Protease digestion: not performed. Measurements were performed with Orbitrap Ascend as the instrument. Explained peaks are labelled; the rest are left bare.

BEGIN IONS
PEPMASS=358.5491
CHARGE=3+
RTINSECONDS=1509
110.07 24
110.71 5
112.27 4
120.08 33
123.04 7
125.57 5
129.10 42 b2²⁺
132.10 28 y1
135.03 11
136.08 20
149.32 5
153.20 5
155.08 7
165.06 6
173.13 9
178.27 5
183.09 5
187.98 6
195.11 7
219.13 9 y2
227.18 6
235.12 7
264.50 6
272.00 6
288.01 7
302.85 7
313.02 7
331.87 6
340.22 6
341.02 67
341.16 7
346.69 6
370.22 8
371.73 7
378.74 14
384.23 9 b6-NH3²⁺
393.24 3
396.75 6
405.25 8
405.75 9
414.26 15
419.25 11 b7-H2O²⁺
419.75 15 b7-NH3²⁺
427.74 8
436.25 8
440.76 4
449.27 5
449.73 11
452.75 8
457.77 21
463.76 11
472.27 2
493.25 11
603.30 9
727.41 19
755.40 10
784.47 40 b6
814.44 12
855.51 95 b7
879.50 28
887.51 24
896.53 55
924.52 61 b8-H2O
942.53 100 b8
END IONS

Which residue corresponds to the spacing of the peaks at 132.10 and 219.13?
Subtraction gives 87.03, which matches the residue mass of serine (S) (87.03).

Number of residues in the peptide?
A total of 9 residues.

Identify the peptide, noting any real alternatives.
{"KKRLEEASL": "95%"}

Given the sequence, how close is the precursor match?
The error is +1.3 ppm relative to the theoretical m/z of 358.5486.

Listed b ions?
b2, b6, b7 and b8.

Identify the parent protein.
Spectrin beta chain, non-erythrocytic 1 (SPTBN1, Q01082), residues 737 to 745.

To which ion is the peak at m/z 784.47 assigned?
mz=784.47; ion=b6; description=the first 6 residues (KKRLEE), charge 1+